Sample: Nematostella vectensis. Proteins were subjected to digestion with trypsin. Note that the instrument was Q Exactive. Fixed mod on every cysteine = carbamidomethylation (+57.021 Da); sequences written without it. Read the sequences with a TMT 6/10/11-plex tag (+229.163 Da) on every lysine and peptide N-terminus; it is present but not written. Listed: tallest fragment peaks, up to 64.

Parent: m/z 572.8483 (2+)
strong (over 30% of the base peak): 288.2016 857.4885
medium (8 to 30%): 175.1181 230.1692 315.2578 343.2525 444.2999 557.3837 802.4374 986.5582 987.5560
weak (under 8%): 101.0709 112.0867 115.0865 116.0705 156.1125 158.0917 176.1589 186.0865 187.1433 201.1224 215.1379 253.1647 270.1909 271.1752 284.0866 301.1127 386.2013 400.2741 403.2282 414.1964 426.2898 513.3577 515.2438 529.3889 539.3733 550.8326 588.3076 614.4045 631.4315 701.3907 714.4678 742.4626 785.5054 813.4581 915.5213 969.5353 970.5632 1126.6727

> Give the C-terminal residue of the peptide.
Arginine, symbol R.

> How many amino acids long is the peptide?
The peptide is 8 residues long.

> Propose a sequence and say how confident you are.
ITIGQDLR (0.99)

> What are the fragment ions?
288.2016 (y2), 857.4885 (b6), 175.1181 (y1), 230.1692 (tag ion), 343.2525 (b1), 444.2999 (b2), 315.2578 (a1), 802.4374 (y7), 557.3837 (b3), 271.1752 (y2-NH3), 158.0917 (y1-NH3), 614.4045 (b4), 742.4626 (b5), 301.1127 (int. GQD), 112.0867 (R-NH3 immonium), 588.3076 (y5), 701.3907 (y6), 529.3889 (a3), 714.4678 (a5), 539.3733 (b3-H2O), 386.2013 (y3-NH3), 186.0865 (int. GQ), 187.1433 (int. TI-CO), 426.2898 (b2-H2O), 215.1379 (int. TI), 270.1909 (y2-H2O), 414.1964 (int. IGQD), 970.5632 (b7), 403.2282 (y3), 101.0709 (Q immonium)

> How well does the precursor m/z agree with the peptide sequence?
By calculation the m/z is 572.8480, which means an error of +0.5 ppm.